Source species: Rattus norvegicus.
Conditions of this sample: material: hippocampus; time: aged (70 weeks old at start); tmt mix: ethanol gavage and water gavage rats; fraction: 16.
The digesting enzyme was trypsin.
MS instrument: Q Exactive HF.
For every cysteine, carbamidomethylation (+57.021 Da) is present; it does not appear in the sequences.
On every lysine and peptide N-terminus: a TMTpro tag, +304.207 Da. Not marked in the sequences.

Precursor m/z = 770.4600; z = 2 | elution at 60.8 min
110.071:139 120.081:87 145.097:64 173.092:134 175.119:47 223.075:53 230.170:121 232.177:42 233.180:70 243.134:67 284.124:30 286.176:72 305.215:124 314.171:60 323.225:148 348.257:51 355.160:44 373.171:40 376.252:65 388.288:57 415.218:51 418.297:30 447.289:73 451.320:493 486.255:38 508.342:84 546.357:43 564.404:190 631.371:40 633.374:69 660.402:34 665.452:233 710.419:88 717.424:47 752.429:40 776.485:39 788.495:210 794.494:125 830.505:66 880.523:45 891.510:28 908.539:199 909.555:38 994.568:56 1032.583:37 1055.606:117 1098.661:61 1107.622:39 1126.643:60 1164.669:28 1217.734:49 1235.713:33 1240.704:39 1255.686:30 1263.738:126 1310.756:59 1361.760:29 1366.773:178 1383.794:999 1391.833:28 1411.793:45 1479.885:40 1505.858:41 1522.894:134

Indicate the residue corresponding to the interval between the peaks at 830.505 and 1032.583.
Delta = 202.078; match: tryptophan (W) with oxidation (residue mass 202.074).

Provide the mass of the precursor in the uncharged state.
The calculation (m/z − 1.00728) × 2 returns 1538.905 Da.

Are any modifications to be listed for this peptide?
Yes, the peptide carries oxidation on W7.

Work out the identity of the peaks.
305.22 [tag ion], 348.26 [a1], 376.25 [b1], 447.29 [b2], 451.32 [y1], 508.34 [y2], 546.36 [b3], 660.40 [b4], 710.42 [y3], 717.42 [b5], 830.51 [b6], 880.52 [y5], 994.57 [y6], 1032.58 [b7], 1164.67 [y8]

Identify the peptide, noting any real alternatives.
AAVNGLW[Oxidation]GK 90%